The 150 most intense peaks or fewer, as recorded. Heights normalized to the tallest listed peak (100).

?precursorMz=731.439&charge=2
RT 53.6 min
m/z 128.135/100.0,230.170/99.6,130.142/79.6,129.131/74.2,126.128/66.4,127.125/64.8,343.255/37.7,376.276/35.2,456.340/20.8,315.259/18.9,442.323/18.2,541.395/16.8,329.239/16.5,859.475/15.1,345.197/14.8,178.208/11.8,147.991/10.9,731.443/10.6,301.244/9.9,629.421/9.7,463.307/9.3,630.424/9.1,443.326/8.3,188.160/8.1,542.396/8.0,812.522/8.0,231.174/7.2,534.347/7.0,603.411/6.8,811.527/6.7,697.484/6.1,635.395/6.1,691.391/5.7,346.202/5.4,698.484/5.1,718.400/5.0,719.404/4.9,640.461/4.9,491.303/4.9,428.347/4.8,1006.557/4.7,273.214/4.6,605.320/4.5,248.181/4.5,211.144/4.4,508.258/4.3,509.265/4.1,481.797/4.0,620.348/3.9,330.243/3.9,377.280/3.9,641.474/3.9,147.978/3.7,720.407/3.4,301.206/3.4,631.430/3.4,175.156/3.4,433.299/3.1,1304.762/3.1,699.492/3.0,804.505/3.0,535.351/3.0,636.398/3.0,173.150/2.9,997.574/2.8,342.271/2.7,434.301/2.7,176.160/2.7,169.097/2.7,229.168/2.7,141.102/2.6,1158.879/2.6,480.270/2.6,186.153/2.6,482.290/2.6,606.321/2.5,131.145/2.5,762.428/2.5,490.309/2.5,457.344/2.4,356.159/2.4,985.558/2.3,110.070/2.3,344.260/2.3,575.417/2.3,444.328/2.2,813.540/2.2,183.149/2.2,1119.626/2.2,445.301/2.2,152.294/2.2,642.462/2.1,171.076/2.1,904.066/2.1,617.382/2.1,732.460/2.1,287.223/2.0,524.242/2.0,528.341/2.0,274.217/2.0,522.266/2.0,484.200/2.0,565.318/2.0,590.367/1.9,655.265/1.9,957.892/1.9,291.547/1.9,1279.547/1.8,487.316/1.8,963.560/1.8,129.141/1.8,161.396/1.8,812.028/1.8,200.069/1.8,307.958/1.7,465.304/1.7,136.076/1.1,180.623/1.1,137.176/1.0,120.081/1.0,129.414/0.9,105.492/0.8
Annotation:
376.276  y1+ +K[TMT6plex]
491.303  y2+ +D
620.348  y3+ +E
691.391  y4+ +A
762.428  y5+ +A
859.475  y6+ +P
1006.557  y7+ +F
1119.626  y8+ +I
343.255  b1+ +[TMT6plex]-I
456.340  b2+ +I
603.411  b3+ +F
315.259  a1+
428.347  a2+
575.417  a3+
731.443  precursor++
120.081  immonium F
230.170  intact tag
126.128  tag reporter
127.125  tag reporter
128.135  tag reporter
129.131  tag reporter
129.141  tag reporter
130.142  tag reporter
131.145  tag reporter
231.174  intact tag M+1
344.260  b1+ M+1
377.280  y1+ M+1
457.344  b2+ M+1
Interpretation: [TMT6plex]-IIFPAAEDK[TMT6plex]
Assignment confidence: almost certain, 99%
Chemical formula: C63[13C]8H114N12[15N]2O18
Theoretical neutral mass: 1460.8645 Da
Cleavages seen: 8 of 8
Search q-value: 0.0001
Source protein: Vigilin (Hdlbp, Q8VDJ3)
Organism: Mus musculus
Neutral mass: 1460.863 Da
Stretches of unproven order: none

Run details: This sample is of Mus musculus origin. Experimental condition: run type: fraction series; material: soleus muscle. Enzyme: trypsin. Fragmentation by HCD; spectra measured on LTQ Orbitrap Elite.